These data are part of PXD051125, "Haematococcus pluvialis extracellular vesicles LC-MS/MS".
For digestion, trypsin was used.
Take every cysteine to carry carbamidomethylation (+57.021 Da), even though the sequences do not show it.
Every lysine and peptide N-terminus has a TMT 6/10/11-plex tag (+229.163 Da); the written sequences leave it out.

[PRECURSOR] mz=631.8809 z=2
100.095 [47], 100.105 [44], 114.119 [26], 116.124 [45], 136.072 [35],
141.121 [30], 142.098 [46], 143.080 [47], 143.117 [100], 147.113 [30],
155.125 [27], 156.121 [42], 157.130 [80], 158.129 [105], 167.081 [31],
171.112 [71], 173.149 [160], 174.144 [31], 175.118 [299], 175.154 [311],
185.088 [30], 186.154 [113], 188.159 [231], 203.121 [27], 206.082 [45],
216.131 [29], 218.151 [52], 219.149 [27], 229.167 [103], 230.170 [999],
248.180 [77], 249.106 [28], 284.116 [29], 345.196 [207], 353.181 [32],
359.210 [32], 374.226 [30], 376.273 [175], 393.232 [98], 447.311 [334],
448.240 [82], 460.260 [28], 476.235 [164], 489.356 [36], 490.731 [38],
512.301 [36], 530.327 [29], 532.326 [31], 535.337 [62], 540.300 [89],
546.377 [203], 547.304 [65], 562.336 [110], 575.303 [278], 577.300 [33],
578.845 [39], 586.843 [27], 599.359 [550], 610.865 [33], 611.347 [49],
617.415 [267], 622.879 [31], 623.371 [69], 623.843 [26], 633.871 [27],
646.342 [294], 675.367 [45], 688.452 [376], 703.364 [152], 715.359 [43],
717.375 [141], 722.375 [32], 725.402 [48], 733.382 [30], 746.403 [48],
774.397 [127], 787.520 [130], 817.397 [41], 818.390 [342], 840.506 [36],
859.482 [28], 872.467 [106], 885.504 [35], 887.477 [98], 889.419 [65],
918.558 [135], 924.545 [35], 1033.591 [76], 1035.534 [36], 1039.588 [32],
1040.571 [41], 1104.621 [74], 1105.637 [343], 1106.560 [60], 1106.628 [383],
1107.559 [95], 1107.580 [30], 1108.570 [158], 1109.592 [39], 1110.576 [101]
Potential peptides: {"DMVAAGLK": "secure"}
PTMs: only the fixed ones
Chemical formula: C50[13C]8H101N11[15N]2O15S
Theoretical neutral mass: 1261.7470 Da
Share of listed intensity explained: 36%
Cleavages seen: 7 of 7
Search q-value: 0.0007
Protein match: Carboxypeptidase (HaLaN_09030, A0A699YVC3)
Protein positions: 7-14
Interpreted peaks: tag ion = 230.17; b1 = 345.20; y1 = 376.27; a2 = 448.24; b2 = 476.24; y2 = 489.36; y3 = 546.38; a3 = 547.30; b3 = 575.30; y4 = 617.42; b4 = 646.34; y5 = 688.45; b5 = 717.38; a6 = 746.40; b6 = 774.40; y6 = 787.52; a7 = 859.48; b7 = 887.48; y7 = 918.56